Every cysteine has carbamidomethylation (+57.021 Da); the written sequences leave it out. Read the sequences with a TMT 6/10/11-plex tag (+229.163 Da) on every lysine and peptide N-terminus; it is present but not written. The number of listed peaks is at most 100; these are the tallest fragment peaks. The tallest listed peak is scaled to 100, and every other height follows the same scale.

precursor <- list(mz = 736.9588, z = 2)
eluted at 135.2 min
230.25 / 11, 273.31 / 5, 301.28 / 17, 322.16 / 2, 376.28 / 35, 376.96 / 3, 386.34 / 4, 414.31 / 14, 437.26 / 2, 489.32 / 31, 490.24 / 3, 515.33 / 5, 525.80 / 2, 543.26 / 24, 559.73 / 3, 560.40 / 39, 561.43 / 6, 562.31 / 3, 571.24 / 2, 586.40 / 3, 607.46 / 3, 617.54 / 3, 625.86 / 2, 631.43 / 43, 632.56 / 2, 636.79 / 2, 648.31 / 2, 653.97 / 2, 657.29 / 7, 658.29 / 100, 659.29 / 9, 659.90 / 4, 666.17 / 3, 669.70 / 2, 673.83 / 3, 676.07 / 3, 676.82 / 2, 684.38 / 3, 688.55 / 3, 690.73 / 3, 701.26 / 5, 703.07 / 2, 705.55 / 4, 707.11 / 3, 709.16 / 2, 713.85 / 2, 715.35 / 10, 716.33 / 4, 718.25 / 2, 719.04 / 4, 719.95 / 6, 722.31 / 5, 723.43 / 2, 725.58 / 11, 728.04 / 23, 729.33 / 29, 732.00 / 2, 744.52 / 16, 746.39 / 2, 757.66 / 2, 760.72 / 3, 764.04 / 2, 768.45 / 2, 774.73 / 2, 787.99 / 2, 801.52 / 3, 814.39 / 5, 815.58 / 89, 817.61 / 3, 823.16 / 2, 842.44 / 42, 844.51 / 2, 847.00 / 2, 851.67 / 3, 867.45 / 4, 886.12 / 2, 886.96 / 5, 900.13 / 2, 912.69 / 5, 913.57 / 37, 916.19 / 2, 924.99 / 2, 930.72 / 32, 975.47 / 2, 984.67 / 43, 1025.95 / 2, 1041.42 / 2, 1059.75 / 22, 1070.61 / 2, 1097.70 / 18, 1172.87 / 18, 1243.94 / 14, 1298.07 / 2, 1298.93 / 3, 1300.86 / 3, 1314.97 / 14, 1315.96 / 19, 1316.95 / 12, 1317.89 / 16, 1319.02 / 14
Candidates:
* ALEDALAALK	99%
PTMs: only the fixed ones; Formula: C61[13C]8H119N13[15N]2O19; Bonds covered: 9 of 9; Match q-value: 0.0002; Protein's organism: Paratrimastix pyriformis
Fragment ions: y1 376.28 | y2 489.32 | y3 560.40 | y4 631.43 | y5 744.52 | y6 815.58 | y7 930.72 | y8 1059.75 | y9 1172.87 | b1 301.28 | b2 414.31 | b3 543.26 | b4 658.29 | b5 729.33 | b6 842.44 | b7 913.57 | b8 984.67 | b9 1097.70 | y7-H2O 912.69 | a1 273.31 | a2 386.34 | a3 515.33 | precursor-H2O^2 728.04 | y2 13C 490.24 | y3 13C 561.43 | y4 13C 632.56 | b4 13C 659.29

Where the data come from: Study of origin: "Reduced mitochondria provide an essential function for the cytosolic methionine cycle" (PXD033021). The material is from Paratrimastix pyriformis. Conditions of this sample: material: cells; tmt channels: differential centrifugation subcellular fractions (LOPIT). Digested with trypsin. The fragmentation method was CID, and the measurements were made on Orbitrap Fusion. Low-resolution MS/MS; allow 0.5 m/z on fragment masses.